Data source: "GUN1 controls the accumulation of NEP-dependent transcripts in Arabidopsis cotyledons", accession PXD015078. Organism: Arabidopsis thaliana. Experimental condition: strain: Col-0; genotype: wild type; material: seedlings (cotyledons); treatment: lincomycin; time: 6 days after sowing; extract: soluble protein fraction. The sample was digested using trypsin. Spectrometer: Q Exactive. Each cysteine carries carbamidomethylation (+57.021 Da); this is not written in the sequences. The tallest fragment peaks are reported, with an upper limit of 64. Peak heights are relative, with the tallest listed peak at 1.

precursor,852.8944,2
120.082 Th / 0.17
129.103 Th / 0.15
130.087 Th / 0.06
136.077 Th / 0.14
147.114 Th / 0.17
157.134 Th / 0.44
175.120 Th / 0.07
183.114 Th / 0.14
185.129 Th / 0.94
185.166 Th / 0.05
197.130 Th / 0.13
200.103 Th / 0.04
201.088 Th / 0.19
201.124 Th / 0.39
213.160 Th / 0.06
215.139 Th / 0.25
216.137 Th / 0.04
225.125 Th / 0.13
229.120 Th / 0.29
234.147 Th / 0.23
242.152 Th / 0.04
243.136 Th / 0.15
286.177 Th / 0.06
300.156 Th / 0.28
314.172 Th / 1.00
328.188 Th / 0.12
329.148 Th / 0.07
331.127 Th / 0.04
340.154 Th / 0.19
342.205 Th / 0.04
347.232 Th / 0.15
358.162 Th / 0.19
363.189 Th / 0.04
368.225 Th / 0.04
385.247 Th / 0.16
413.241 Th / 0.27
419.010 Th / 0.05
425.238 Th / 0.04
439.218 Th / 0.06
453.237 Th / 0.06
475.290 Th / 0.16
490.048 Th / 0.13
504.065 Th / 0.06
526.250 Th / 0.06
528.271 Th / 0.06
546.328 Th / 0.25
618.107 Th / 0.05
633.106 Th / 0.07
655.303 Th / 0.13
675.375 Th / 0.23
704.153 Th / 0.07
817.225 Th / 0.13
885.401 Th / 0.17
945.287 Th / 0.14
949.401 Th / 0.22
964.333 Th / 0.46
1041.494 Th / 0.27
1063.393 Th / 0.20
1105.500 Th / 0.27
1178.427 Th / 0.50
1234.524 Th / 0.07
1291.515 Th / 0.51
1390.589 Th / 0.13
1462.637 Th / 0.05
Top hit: ELDLEGVFM[Oxidation]EYESK
Posterior probability: 0.99
Mods: oxidation on M9
Formula: C75H113N15O28S
Monoisotopic mass: 1703.7600 Da
Mass error: +8.3 ppm
Explained intensity: 31%
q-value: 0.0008
Measured neutral mass: 1703.774 Da
Order taken from the database: E1-L2, G6-V7, F8-M9
Assignments: 120.082 = Imm-F; 129.103 = y1-18; 130.087 = y1-17; 136.077 = Imm-Y; 147.114 = y1; 215.139 = a2; 216.137 = y2-18; 225.125 = b2-18; 234.147 = y2; 243.136 = b2; 300.156 = int. LEG; 340.154 = b3-18; 342.205 = int. LDL; 358.162 = b3; 363.189 = y3; 453.237 = b4-18; 526.250 = y4; 655.303 = y5; 885.401 = y7-64; 949.401 = y7; 1041.494 = y9-64; 1105.500 = y9; 1234.524 = y10; 1462.637 = y12